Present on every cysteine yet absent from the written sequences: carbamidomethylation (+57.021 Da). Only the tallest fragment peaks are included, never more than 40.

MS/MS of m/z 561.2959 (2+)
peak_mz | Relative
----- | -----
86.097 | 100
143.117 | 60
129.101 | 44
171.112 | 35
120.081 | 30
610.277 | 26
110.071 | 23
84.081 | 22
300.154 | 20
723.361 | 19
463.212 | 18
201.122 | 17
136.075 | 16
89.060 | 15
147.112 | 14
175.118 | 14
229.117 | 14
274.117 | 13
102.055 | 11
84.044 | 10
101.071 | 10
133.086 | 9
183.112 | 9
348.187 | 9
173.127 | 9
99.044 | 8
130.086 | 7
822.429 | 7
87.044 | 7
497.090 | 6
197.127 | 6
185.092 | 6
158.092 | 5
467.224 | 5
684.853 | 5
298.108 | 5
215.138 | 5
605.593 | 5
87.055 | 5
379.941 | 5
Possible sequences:
1. AVEVLFDNSK, 99%
Modifications: none
Molecular formula: C50H80N12O17
Calculated monoisotopic mass: 1120.5764 Da
Error: +0.7 ppm
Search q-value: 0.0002
Organism: Rattus norvegicus
Neutral mass: 1120.577 Da
Marked peaks: 147.112 y1 +K | 348.187 y3 +NS | 463.212 y4 +D | 610.277 y5 +F | 723.361 y6 +L | 822.429 y7 +V | 171.112 b2 +AV | 300.154 b3 +E | 129.101 y1-H2O | 130.086 y1-NH3 | 143.117 a2 | 201.122 internal-VE-CO | 229.117 internal-VE | 84.044 imm(E-H2O) | 84.081 imm(K-NH3) | 86.097 imm(L/I) | 87.055 imm(N) | 102.055 imm(E) | 120.081 imm(F)

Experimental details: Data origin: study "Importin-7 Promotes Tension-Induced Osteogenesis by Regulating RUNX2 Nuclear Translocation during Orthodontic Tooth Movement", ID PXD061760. Sample origin: Rattus norvegicus. Cleavage enzyme: trypsin. Acquisition instrument: Q Exactive. Fragment m/z values are singly charged equivalents where a charge could be assigned, and as recorded otherwise.